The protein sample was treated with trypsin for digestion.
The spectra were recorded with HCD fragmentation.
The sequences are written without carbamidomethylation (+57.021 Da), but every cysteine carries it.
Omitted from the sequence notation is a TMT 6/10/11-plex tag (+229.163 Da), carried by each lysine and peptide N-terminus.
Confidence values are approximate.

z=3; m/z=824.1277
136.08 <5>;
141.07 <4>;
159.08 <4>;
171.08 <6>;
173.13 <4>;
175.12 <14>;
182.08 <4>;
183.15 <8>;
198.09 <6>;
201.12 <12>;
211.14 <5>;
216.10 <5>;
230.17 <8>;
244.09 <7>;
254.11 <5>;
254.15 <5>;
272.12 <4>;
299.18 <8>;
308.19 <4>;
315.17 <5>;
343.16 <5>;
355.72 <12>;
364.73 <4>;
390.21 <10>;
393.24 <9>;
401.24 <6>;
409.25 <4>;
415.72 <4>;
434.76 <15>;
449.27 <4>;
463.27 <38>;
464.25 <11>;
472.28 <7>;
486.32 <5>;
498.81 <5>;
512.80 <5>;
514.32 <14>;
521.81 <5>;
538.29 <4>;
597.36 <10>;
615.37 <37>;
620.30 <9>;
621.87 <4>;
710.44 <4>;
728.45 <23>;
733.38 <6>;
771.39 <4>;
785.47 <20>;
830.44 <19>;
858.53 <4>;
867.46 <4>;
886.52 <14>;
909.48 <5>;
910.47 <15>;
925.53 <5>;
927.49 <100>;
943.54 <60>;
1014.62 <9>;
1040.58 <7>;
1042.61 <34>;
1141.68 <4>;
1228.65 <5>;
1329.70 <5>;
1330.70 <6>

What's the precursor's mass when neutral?
Mass (neutral) 2469.361 Da, computed as (m/z − 1.00728) × 3.

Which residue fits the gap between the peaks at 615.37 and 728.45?
Measured gap 113.08 versus residue mass 113.08: a match to leucine or isoleucine (L/I).

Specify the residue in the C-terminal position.
Residue: arginine (R).

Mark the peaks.
141.07 internal-GT-H2O; 159.08 internal-GT; 173.13 internal-VT-CO; 175.12 y1; 183.15 internal-LP-CO; 198.09 internal-SQ-H2O; 201.12 internal-VT; 211.14 internal-LP; 216.10 internal-SQ; 230.17 intact tag; 315.17 internal-GTGV; 390.21 y3; 401.24 b2; 409.25 internal-TLPP; 415.72 y7++; 464.25 y8++; 486.32 a3; 514.32 b3; 538.29 internal-PPLTE; 597.36 b4-H2O; 615.37 b4; 620.30 y5; 710.44 b5-H2O; 728.45 b5; 733.38 y6; 785.47 b6; 830.44 y7; 858.53 a7; 886.52 b7; 909.48 y8-H2O; 910.47 y8-NH3; 925.53 b8-H2O; 927.49 y8; 943.54 b8; 1014.62 a9; 1040.58 y9; 1042.61 b9; 1141.68 b10; 1228.65 y11; 1329.70 y12; 1330.70 y12 iso1

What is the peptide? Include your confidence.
{"GNLTLGTGVVTSTLPPLTESQR": "99%"}

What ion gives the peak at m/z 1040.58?
m/z 1040.58 is labelled y9, which refers to the last 9 residues (LPPLTESQR), charge 1+.